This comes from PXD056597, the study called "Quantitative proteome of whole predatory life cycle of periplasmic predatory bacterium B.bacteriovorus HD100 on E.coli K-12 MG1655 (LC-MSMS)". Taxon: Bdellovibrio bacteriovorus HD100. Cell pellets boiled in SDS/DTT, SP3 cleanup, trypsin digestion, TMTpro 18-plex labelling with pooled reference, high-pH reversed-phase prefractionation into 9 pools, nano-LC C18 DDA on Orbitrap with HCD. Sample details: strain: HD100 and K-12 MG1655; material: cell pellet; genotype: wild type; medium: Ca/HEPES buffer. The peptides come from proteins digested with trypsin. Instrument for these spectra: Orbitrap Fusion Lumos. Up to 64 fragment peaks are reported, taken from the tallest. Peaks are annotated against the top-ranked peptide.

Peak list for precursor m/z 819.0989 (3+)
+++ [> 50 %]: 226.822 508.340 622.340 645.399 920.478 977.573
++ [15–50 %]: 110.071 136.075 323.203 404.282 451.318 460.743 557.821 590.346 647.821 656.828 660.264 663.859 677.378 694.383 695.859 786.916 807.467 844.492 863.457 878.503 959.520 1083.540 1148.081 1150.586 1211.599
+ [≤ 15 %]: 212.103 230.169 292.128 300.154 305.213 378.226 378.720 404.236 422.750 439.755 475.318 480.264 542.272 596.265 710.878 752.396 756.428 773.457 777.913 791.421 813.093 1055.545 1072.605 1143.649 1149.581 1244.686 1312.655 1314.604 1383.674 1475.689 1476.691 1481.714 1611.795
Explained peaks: 451.32 = y_1 +K[TMTpro], 508.34 = y_2 +G, 645.40 = y_3 +H, 323.20 = y_3²⁺, 773.46 = y_4 +Q, 844.49 = y_5 +A, 422.75 = y_5²⁺, 959.52 = y_6 +D, 480.26 = y_6²⁺, 1072.61 = y_7 +L, 1143.65 = y_8 +A, 1244.69 = y_9 +T, 404.28 = b_1 +[TMTpro]-V, 475.32 = b_2 +A, 590.35 = b_3 +D, 677.38 = b_4 +S, 863.46 = b_5 +W, 920.48 = b_6 +G, 1083.54 = b_7 +Y, 1211.60 = b_8 +Q, 1312.66 = b_9 +T, 1383.67 = b_10 +A, 1611.80 = b_12 +LD, 756.43 = y_4-NH3, 378.72 = y_4-NH3²⁺, 1055.55 = a_7, 813.09 = p-H2O³⁺, 292.13 = internal YQ, 300.15 = internal ALD, 110.07 = imm(H), 136.08 = imm(Y), 305.21 = tag ion
Call: [TMTpro]-VADSWGYQTALDAQHGK[TMTpro], probability 99%
Monoisotopic mass: 2454.2789 Da
Precursor error: -1.6 ppm
Intensity explained: 54%
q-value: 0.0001
Protein: Subtilisin like serine protease (Bd2545, Q6MK66)
Position in protein: 139-155
Precursor neutral mass: 2454.275 Da
Residues the ladder does not order: none